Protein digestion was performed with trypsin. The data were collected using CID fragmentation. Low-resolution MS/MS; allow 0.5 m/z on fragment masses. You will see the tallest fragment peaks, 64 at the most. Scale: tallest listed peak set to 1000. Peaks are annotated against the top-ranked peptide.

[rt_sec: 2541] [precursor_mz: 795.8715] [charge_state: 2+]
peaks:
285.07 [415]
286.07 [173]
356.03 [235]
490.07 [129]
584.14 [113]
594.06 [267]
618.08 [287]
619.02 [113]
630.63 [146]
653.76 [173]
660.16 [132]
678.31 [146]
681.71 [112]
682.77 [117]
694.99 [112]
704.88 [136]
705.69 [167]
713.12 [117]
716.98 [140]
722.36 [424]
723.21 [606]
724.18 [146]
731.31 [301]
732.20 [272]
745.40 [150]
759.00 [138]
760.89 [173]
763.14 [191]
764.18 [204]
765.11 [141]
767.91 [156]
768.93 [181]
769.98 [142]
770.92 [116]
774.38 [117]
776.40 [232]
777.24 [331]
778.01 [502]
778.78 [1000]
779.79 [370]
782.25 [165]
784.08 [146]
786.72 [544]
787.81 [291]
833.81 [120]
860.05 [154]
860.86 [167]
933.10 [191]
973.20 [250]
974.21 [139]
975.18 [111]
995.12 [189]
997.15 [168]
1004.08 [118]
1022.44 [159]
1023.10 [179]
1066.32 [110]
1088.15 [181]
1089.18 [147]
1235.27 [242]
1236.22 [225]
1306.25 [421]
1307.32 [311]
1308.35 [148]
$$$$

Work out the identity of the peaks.
y5 = 594.06, y6 +E = 723.21, y7 +H = 860.05, y8 +L = 973.20, y9 +D = 1088.15, y10 +F = 1235.27, y11 +A = 1306.25, y11++ = 653.76, y12++ +H = 722.36, b2 +FH = 285.07, b3 +A = 356.03, b5 +FD = 618.08, b6 +L = 731.31, b8 +HE = 997.15, p-H2O++ = 786.72, b5 isotope = 619.02, y6 isotope = 724.18, y8 isotope = 974.21, y9 isotope = 1089.18, y10 isotope = 1236.22, y11 isotope = 1307.32

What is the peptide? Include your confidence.
FHAFDLHEGQFDK
Probability: 0.99

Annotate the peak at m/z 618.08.
You are looking at b5 at m/z 618.08, which corresponds to the first 5 residues (FHAFD), charge 1+.

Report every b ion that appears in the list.
b2, b3, b5, b6 and b8.

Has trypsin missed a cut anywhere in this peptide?
Missed cleavages: none.

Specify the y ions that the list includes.
y5, y6, y7, y8, y9, y10, y11 and y12.